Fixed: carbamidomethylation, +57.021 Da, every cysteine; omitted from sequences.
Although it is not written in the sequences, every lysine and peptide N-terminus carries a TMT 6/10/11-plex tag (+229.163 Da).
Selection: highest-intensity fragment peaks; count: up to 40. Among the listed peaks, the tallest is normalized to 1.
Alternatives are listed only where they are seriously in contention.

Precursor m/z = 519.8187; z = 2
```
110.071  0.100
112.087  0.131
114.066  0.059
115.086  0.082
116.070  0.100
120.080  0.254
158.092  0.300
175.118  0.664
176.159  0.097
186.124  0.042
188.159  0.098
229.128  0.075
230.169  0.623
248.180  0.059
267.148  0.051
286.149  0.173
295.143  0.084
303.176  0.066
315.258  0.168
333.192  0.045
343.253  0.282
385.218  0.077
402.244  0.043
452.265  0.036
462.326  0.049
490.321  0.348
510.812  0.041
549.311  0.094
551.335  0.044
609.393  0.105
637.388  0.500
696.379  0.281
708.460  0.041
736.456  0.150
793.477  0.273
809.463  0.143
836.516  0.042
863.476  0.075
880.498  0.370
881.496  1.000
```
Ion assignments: y1 = 175.118, intact tag = 230.169, b3 = 637.388, b2 = 490.321, y1-NH3 = 158.092, b1 = 343.253, y6 = 696.379, b5 = 793.477, imm F = 120.080, y3-NH3 = 286.149, a1 = 315.258, b4 = 736.456, imm R-NH3 = 112.087, a3 = 609.393, y5 = 549.311, int(FF) = 295.143, y4-NH3 = 385.218, y2-NH3 = 229.128, y3 = 303.176, int(FF-CO) = 267.148, a2 = 462.326, y4 = 402.244, a4 = 708.460, parent-H2O++ = 510.812
Likeliest peptide: LFFVGAR
Conf.: 99%
Formula: C48[13C]4H80N11[15N]O10
Error: +0.3 ppm
Explained intensity: 67%
Backbone bonds with an ion: 6 of 6
Protein's organism: Nematostella vectensis
Precursor neutral mass: 1037.623 Da
Residues the ladder does not order: none

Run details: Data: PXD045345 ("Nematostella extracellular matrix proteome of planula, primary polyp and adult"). Material from Nematostella vectensis was analysed. Recorded for this sample: material: decellularized mesoglea (extracellular matrix). The protease here was trypsin. Acquisition was done on Q Exactive.